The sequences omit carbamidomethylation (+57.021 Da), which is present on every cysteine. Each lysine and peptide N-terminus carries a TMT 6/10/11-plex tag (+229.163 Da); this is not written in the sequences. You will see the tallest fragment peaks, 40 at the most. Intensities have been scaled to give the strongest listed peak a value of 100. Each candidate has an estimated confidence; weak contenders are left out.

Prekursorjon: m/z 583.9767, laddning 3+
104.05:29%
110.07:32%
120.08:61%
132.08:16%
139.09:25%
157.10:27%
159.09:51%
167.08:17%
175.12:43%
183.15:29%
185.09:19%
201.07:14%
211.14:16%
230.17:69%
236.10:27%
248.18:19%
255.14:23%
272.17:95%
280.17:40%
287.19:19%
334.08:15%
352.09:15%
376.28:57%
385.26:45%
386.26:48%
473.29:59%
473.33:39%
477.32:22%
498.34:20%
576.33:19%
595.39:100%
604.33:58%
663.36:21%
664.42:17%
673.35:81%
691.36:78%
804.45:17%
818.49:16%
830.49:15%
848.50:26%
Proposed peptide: GVSMSLPSS[Phospho]PLLPR [fairly confident, 90%]; or GVSMSLPS[Phospho]SPLLPR [doubtful, 5%]
Too few site-determining ions to place the modification firmly.
Chemical formula: C71[13C]4H130N18[15N]O24PS | Monoisotopic mass: 1748.9099 Da | Mass error: -0.9 ppm | Explained intensity: 70% | Bond coverage: 11 of 13 | Protein match: Protein TANC1 (TANC1, Q9C0D5) | Position in protein: 59-72 | Protein's organism: Homo sapiens | Measured neutral mass: 1748.908 Da
Interpreted peaks for the first candidate: {"104.05": "immonium M", "157.10": "int PS-CO", "167.08": "int PS-H2O", "175.12": "y1", "183.15": "int LP-CO", "185.09": "int PS", "211.14": "int LP", "230.17": "intact tag", "255.14": "y2-NH3", "272.17": "y2", "287.19": "b1", "334.08": "int PSS[Phospho]-H2O", "352.09": "int PSS[Phospho]", "385.26": "y3", "386.26": "b2", "473.29": "b3", "498.34": "y4", "576.33": "a4", "595.39": "y5", "604.33": "b4", "663.36": "a5", "664.42": "y6-H3PO4", "673.35": "b5-H2O", "691.36": "b5", "804.45": "b6", "848.50": "y8-H3PO4"}

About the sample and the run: The sample is from Homo sapiens. Conditions of this sample: strain: MCF-7; material: cells; mixed conditions: estrogen; estrogen plus rapamycin. Instrument = Q Exactive.